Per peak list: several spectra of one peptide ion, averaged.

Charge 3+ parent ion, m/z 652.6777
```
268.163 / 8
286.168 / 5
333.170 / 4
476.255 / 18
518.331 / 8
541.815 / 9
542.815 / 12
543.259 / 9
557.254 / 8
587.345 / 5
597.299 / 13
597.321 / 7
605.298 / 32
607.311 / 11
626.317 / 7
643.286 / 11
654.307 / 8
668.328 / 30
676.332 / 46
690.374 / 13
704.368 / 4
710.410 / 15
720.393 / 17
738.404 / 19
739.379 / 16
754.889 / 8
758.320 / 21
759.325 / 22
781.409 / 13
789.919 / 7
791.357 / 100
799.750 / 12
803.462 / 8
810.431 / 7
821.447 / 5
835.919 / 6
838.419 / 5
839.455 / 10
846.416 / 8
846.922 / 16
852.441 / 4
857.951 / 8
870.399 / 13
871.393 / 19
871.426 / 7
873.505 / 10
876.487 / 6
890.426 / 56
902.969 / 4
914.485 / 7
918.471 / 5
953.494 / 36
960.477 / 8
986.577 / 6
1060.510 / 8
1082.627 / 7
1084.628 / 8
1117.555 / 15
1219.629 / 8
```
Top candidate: LTAAGGPGITGGLVDAEGFPR
Confidence in the match: confident
Mods: none | Intensity explained: 50% | Bonds covered: 10 of 20
Peak identities: 476.255 is y4; 605.298 is y5; 676.332 is y6; 791.357 is y7; 890.426 is y8; 1117.555 is y11; 835.919 is y18++; 871.426 is y19++; 286.168 is b3; 738.404 is b9; 839.455 is b10; 953.494 is b12; 268.163 is b3-H2O; 607.311 is b8-H2O; 720.393 is b9-H2O; 821.447 is b10-H2O; 710.410 is a9

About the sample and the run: Sample from Zea mays. Fragmentation used: CID.